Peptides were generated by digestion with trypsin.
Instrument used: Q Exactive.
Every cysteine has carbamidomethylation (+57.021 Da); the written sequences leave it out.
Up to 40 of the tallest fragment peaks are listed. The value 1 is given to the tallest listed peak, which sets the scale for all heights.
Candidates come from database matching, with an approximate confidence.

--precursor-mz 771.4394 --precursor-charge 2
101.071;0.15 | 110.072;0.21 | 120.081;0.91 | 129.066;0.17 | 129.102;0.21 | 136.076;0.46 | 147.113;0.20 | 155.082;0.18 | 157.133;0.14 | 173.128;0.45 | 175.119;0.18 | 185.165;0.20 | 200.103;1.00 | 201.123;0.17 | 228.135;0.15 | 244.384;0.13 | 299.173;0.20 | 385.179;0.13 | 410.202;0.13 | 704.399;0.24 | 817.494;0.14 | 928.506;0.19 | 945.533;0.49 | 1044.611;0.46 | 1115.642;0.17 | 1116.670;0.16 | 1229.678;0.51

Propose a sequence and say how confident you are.
GAALNAVQIAEMLLK
Confidence: near certain
Runners-up: none found

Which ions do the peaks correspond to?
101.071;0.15 [a2] | 110.072;0.21 [unknown] | 120.081;0.91 [unknown] | 129.066;0.17 [b2] | 129.102;0.21 [y1-H2O] | 136.076;0.46 [unknown] | 147.113;0.20 [y1] | 155.082;0.18 [unknown] | 157.133;0.14 [unknown] | 173.128;0.45 [unknown] | 175.119;0.18 [unknown] | 185.165;0.20 [unknown] | 200.103;1.00 [b3] | 201.123;0.17 [unknown] | 228.135;0.15 [int(LN)] | 244.384;0.13 [unknown] | 299.173;0.20 [int(ALN)] | 385.179;0.13 [unknown] | 410.202;0.13 [b5-NH3] | 704.399;0.24 [y6] | 817.494;0.14 [y7] | 928.506;0.19 [y8-NH3] | 945.533;0.49 [y8] | 1044.611;0.46 [y9] | 1115.642;0.17 [y10] | 1116.670;0.16 [unknown] | 1229.678;0.51 [y11]